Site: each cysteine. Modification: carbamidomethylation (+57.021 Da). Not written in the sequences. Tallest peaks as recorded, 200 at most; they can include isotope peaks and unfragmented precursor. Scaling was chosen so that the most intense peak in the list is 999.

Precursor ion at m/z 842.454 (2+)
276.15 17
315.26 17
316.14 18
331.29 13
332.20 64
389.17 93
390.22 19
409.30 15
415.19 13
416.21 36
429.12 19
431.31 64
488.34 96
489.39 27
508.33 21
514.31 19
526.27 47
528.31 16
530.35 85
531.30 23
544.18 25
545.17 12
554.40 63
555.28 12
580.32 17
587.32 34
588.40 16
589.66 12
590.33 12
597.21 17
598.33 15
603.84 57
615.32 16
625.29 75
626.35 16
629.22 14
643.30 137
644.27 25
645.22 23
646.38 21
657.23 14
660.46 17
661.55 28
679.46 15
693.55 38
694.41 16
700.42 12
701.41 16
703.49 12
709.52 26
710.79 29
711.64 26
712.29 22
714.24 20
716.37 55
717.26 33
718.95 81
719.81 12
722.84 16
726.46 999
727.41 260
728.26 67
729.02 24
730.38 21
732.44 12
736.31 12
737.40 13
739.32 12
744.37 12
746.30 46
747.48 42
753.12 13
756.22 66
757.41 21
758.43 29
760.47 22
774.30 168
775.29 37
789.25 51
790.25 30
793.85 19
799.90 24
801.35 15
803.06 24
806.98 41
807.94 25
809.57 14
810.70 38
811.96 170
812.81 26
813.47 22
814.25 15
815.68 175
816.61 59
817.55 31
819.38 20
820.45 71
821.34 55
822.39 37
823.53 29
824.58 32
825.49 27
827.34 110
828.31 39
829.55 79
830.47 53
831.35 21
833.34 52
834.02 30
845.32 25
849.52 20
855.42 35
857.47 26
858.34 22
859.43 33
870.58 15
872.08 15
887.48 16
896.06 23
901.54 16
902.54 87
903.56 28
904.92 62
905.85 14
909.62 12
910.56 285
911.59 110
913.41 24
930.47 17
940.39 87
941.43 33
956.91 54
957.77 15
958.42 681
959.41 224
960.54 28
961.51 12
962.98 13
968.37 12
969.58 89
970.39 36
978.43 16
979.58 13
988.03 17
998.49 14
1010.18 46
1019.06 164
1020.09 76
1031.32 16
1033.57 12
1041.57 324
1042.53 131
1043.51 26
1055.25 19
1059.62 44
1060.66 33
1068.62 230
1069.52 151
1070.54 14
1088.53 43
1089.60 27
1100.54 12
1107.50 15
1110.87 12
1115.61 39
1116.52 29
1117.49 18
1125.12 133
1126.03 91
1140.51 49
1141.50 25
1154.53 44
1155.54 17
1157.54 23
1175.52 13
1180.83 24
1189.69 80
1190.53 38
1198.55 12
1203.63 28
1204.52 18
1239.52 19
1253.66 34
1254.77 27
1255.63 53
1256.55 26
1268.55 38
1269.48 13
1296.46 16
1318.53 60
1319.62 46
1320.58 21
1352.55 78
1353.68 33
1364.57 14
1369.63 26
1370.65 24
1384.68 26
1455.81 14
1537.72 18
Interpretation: EVAEDVMAIPVVVGQK
Certainty: 0.99
Modified residues: none | Intensity explained: 44% | Organism: Eubacterium limosum | Precursor neutral mass: 1682.893 Da | Stretches of unproven order: E1-A3, P10-V11, G14-K16
Fragment ions: 332.20 y3; 431.31 y4; 526.27 b5-H2O; 530.35 y5; 531.30 y5 13C; 544.18 b5; 545.17 b5 13C; 625.29 b6-H2O; 626.35 b6-H2O 13C; 643.30 b6; 644.27 b6 13C; 726.46 y7; 727.41 y7 13C; 746.30 a7; 756.22 b7-H2O; 757.41 b7-H2O 13C; 774.30 b7; 775.29 b7 13C; 827.34 b8-H2O; 828.31 b8-H2O 13C; 845.32 b8; 910.56 y9; 911.59 y9 13C; 940.39 b9-H2O; 941.43 b9-H2O 13C; 958.42 b9; 959.41 b9 13C; 1041.57 y10; 1042.53 y10 13C; 1154.53 b11; 1155.54 b11 13C; 1253.66 b12; 1254.77 b12 13C; 1255.63 y12; 1256.55 y12 13C; 1384.68 y13

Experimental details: The sample analysed here came from Eubacterium limosum. Sample details: strain: ATCC 8486; genome: CP019962.1; material: cells; treatment: gamma-butyrobetaine as growth substrate; dose: 50 mM; medium: defined anaerobic low salt medium. The proteins were cleaved with trypsin. Measurements were performed with Orbitrap Fusion as the instrument. Expect fragment mass errors of up to 0.5 m/z.